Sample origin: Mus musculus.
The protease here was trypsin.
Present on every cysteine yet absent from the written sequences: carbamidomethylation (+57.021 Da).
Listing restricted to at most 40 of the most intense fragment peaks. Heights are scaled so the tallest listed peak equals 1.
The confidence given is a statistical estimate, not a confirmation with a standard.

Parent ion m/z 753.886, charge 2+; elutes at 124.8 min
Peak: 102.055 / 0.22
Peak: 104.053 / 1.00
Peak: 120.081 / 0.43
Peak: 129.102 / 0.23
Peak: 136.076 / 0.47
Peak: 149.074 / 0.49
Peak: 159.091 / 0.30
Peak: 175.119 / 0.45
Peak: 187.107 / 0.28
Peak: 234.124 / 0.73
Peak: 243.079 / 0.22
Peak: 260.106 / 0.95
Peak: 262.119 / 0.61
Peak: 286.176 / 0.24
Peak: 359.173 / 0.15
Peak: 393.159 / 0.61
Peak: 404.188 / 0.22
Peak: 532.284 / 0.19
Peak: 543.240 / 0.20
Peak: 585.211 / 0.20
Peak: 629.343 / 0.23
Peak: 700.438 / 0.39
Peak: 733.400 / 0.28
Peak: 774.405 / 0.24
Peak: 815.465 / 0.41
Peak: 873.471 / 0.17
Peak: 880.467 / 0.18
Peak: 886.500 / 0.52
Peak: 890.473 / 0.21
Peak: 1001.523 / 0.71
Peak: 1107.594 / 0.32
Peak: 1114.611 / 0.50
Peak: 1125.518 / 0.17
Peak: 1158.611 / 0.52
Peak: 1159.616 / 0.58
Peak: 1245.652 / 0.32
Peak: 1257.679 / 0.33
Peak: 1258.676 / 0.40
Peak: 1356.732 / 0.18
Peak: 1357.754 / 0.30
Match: NFMLDAN(+0.98)GELLIR
ID confidence: 99%
Monoisotopic mass: 1505.7548 Da | Cleavages seen: 7 of 12 | Protein: Contactin-1 (Cntn1, P12960) | Residues: 561-573 | Protein's organism: Mus musculus | Measured neutral mass: 1505.757 Da
Interpreted peaks:
  175.119 y1
  700.438 y6
  815.465 y7
  886.500 y8
  1001.523 y9
  1114.611 y10
  1245.652 y11
  262.119 b2
  393.159 b3
  234.124 a2
  102.055 E immonium
  104.053 M immonium
  120.081 F immonium